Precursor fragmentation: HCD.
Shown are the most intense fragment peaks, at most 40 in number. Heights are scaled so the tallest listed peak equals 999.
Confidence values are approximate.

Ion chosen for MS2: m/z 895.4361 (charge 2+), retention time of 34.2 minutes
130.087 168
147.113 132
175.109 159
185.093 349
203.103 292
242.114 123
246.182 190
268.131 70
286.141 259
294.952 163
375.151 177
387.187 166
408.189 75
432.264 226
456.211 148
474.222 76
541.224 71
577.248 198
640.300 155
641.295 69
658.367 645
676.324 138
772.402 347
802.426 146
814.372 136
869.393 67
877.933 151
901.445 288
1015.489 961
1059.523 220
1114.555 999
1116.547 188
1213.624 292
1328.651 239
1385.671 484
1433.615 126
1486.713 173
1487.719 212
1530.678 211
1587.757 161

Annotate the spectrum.
  147.113 y1 +K
  246.182 y2 +V
  432.264 y3 +W
  772.402 y6 +NPE
  901.445 y7 +E
  1015.489 y8 +N
  1114.555 y9 +V
  1213.624 y10 +V
  1328.651 y11 +D
  1385.671 y12 +G
  1486.713 y13 +T
  1587.757 y14 +T
  203.103 b2 +TT
  577.248 b6
  676.324 b7 +V
  130.087 y1-NH3
  185.093 b2-H2O
  286.141 b3-H2O
  387.187 b4-H2O
  175.109 a2
  375.151 int TTGD
  1487.719 y13 iso1

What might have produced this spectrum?
TTTTGDVVNENPEWVK
Est. probability: 99%

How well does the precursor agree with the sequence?
Against the calculated m/z of 895.4338, the error is +2.6 ppm.